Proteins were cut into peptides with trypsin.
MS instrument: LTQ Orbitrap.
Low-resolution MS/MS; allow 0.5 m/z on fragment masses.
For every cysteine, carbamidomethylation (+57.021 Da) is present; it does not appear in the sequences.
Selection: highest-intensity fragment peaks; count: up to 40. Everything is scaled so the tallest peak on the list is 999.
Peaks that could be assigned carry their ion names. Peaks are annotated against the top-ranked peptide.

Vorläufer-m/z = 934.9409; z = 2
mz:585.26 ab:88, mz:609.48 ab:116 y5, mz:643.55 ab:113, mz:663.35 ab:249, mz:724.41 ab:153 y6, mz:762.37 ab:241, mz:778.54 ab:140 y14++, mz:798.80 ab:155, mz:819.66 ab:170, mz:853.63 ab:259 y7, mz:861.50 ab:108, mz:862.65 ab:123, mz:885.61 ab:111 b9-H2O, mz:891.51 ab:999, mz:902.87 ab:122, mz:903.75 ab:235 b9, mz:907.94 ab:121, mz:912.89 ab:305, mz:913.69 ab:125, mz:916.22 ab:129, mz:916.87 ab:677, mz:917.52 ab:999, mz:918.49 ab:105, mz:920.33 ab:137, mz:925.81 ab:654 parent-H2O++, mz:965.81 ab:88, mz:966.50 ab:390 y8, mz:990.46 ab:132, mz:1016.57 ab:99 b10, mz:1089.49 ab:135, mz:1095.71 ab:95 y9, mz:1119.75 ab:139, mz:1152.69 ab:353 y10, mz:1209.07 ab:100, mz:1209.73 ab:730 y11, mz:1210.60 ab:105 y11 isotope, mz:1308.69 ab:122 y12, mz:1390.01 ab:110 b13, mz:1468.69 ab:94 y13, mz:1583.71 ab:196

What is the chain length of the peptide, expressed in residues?
Residues: 17.

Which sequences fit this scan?
LSLSCVGGEIEDEFSAR
Est. probability: 99%

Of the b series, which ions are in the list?
b9, b10 and b13.

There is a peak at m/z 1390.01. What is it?
The peak at m/z 1390.01 is assigned to b13, which represents the first 13 residues (LSLSCVGGEIEDE), charge 1+.

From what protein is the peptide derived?
Triacylglycerol lipase 4 (TGL4, P36165), residues 506 to 522.

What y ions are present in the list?
y5, y6, y7, y8, y9, y10, y11, y12, y13 and y14.